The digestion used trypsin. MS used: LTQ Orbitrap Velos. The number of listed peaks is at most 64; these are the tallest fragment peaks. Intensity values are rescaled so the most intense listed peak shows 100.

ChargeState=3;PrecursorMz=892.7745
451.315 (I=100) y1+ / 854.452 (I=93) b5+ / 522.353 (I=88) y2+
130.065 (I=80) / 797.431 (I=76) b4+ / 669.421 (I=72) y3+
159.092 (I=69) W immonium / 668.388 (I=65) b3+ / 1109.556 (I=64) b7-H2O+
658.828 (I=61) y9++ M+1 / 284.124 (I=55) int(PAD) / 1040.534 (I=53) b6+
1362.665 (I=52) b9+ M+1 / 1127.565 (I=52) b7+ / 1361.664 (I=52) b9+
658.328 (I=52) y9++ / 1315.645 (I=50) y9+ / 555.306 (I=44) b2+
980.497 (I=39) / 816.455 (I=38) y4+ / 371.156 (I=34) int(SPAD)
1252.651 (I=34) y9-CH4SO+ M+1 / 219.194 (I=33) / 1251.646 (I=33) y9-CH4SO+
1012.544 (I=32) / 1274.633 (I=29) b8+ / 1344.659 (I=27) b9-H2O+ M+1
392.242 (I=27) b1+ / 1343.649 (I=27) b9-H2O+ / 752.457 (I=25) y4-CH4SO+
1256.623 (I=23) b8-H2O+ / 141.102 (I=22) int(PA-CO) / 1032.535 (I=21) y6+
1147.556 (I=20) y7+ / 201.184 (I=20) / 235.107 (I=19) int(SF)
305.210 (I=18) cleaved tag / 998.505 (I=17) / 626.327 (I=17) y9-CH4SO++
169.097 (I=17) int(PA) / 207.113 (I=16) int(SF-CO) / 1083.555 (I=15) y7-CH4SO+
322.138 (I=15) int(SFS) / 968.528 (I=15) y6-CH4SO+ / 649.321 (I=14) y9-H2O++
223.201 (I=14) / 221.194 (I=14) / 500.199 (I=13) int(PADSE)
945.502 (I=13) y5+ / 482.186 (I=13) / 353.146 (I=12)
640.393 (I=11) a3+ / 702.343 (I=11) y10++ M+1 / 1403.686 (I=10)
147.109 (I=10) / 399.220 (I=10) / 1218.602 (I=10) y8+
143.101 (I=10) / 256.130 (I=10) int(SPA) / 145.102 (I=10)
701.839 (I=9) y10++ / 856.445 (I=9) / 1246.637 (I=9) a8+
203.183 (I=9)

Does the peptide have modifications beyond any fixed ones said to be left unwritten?
Yes, the following: an iTRAQ 8-plex tag on the N-terminus, oxidation on M15 and an iTRAQ 8-plex tag on K18.

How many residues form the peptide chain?
Residues: 18.

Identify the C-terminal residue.
Lysine, symbol K.

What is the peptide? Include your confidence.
{"[iTRAQ8plex]-SYIEGWSFSPADSEM[Oxidation]FAK[iTRAQ8plex]": "secure, 99%"}

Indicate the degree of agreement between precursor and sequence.
The calculated m/z comes out at 892.7752, for an error of -0.8 ppm.